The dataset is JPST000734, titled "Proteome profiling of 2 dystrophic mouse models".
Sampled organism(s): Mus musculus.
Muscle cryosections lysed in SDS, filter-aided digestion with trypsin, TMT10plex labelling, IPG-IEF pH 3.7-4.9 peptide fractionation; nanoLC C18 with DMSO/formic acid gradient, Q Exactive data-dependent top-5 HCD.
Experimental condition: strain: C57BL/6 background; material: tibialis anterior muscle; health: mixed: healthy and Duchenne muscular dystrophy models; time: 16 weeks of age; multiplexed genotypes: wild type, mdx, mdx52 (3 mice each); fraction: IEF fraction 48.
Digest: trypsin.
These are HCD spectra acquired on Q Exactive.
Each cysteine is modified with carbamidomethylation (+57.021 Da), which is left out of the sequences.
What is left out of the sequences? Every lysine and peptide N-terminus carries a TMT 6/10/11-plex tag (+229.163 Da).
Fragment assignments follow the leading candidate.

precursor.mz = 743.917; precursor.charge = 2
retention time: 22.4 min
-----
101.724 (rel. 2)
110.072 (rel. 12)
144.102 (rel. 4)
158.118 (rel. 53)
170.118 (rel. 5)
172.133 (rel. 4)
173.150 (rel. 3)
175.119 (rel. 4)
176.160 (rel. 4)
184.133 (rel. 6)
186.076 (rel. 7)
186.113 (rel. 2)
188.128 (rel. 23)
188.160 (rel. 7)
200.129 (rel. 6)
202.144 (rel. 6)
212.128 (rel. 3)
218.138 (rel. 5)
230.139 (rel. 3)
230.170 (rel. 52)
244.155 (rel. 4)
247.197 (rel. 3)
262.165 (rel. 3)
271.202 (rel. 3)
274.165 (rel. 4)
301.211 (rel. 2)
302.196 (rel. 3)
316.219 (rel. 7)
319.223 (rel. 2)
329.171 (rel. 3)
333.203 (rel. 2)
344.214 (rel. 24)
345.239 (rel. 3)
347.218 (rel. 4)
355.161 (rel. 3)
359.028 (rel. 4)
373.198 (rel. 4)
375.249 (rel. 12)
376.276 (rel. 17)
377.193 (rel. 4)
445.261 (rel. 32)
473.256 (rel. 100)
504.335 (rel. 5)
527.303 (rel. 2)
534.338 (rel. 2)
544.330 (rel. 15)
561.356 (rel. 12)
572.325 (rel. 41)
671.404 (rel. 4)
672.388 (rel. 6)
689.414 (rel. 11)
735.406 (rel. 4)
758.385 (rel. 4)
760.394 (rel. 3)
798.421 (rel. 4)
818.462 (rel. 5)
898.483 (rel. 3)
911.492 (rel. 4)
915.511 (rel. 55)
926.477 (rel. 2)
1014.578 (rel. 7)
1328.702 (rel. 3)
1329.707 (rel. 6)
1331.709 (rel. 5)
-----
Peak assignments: y1 +K at 376.276, y2 +Q at 504.335, y3 +G at 561.356, y4 +Q at 689.414, y5 +E at 818.462, y6 +P at 915.511, y7 +V at 1014.578, b1 +N at 344.214, b2 +E at 473.256, b3 +V at 572.325, b5 +PE at 798.421, b6 +Q at 926.477, y4-H2O at 671.404, y4-NH3 at 672.388, y6-NH3 at 898.483, a1 at 316.219, a2 at 445.261, a3 at 544.330, precursor-NH3^2 at 735.406, int. PEQ at 355.161, whole tag at 230.170
Peptide call: NEVPEQGQK, probability 99%
Chemical formula: C58[13C]8H109N15[15N]2O21 | Theoretical neutral mass: 1485.8193 Da | Share of listed intensity explained: 62% | Bonds covered: 8 of 8 | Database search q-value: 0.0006 | Source protein: LIM and calponin homology domains-containing protein 1 (Limch1, Q3UH68) | Organism: Mus musculus | Neutral mass: 1485.819 Da | Order not shown by the fragments: none